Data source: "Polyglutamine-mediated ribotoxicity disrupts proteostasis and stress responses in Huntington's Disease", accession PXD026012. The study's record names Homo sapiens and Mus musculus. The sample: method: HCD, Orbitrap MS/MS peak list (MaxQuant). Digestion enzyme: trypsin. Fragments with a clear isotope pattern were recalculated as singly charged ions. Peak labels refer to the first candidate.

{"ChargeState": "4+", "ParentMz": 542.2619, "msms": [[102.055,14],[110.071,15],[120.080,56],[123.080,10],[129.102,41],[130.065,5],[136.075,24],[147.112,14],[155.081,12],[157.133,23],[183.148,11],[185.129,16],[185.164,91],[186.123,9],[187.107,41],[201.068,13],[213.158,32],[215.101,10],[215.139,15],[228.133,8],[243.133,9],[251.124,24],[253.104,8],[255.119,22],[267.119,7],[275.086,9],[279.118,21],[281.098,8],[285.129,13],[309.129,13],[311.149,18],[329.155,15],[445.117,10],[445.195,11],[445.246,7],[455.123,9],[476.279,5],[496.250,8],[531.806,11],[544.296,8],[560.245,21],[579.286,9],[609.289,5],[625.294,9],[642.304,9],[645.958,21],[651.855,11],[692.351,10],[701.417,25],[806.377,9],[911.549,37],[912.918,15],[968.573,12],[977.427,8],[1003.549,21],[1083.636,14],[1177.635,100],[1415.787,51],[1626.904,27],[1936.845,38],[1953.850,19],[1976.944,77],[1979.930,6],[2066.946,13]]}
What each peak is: no assignments
Candidate peptides: unassigned
Observed mass: 2165.018 Da